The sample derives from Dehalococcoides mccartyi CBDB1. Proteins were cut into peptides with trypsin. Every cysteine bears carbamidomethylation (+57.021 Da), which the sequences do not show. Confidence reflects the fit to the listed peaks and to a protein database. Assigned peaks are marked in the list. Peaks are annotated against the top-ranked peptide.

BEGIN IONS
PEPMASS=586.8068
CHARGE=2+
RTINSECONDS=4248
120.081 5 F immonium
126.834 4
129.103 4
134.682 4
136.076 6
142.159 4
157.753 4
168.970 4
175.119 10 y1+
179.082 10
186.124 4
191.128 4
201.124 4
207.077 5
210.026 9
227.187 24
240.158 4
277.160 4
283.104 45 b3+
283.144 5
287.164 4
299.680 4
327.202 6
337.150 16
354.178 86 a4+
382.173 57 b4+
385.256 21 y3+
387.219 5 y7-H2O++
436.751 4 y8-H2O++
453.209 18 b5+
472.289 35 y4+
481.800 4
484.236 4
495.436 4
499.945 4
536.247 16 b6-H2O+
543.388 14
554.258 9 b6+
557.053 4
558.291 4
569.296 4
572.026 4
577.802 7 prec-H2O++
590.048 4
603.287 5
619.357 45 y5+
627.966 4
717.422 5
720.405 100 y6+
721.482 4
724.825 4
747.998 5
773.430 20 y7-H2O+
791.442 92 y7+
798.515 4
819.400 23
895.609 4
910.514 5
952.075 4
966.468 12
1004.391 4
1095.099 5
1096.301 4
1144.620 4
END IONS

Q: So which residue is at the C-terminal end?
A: R (arginine).

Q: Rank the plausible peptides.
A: [Gln->pyro-Glu]-QGNVATFSPIR
Estimated confidence: almost certain

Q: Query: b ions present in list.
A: b3, b4, b5 and b6.

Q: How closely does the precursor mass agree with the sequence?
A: We calculate m/z 586.8066, so the error is +0.4 ppm.

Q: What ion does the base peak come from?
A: It is y6+ at m/z 720.405: the last 6 residues (TFSPIR), charge 1+.